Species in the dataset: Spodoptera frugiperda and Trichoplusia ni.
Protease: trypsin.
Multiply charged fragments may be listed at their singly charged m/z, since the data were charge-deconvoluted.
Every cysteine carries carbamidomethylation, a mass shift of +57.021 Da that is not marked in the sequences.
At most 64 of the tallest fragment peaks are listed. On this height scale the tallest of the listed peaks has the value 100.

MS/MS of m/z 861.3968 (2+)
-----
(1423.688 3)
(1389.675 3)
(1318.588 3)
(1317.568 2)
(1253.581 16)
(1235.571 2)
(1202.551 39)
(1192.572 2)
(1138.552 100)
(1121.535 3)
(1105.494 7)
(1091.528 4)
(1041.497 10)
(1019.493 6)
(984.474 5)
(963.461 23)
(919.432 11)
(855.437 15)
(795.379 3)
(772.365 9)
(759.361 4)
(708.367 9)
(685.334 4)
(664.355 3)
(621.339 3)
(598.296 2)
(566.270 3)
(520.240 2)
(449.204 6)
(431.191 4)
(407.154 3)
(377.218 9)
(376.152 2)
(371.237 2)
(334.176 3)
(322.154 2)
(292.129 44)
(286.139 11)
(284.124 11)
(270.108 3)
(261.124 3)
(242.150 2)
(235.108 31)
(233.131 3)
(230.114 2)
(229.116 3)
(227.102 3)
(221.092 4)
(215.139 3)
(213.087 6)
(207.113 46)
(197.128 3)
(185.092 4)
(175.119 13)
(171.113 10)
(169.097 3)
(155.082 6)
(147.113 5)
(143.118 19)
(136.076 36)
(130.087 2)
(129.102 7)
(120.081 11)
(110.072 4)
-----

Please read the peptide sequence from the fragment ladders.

The 2+ precursor ion, m/z 861.3968, has neutral mass 1720.779 Da.

y ladder as read from the C-terminus, with water plus a proton (19.018) as the base:
y1 175.119: +156.101 = R
y2 322.154: +147.035 = M(+15.99)
y4 598.296: +276.142 = a gap that fits L/I + Y (order open)
y5 685.334: +87.038 = S
y6 772.365: +87.031 = S
y7 919.432: +147.067 = F
y? 1105.494: +186.062 = a gap that fits W, or A + D, or E + G (order open)
y? 1202.551: +97.057 = P
y? 1317.568: +115.017 = D
MH+ exceeds the last y ion by 404.22, corresponding to an unread stretch

b series, N-terminal residue first, counted from a proton (1.007):
b2 235.108: +234.101 = a gap that fits A + Y, or F + S, or H + P (order open)
b3 292.129: +57.021 = G
b5 520.240: +228.111 = a gap that fits D + L/I, or E + V, or M + P (order open)

Joining the ladders at b 292.129 and y 1317.568: 113.10 = L/I

Combined: {234.101}GLDP{186.062}FSS{276.142}M(ox)R. These steps give only the mass of each gap. L stands for leucine or isoleucine, which have the same mass.

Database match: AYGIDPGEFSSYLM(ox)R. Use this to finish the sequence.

AY accounts for the 234.101 gap (calc. 234.100).
GE accounts for the 186.062 gap (calc. 186.064).
YL accounts for the 276.142 gap (calc. 276.147).
Its calculated mass is 1720.777 Da, and the precursor gives 1720.779.

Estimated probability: 99%
Interpreted peaks:
mz,ion
120.081,imm(F)
136.076,imm(Y)
143.118,internal GI-CO
155.082,internal PG
171.113,internal GI
175.119,y1
185.092,internal DP-CO
207.113,a2
213.087,internal DP
221.092,internal YG
229.116,internal ID
233.131,internal LM(ox)-CO
235.108,b2
261.124,internal LM(ox)
270.108,internal DPG
284.124,internal PGE
286.139,internal GID
292.129,b3
322.154,y2
334.176,internal YGI
371.237,y3-CH4SO
431.191,internal PGEF
449.204,internal YGID
520.240,b5
598.296,y4
621.339,y5-CH4SO
685.334,y5
708.367,y6-CH4SO
772.365,y6
855.437,y7-CH4SO
919.432,y7
984.474,y8-CH4SO
1041.497,y9-CH4SO
1105.494,y9
1138.552,y10-CH4SO
1202.551,y10
1253.581,y11-CH4SO
1317.568,y11
1423.688,y13-CH4SO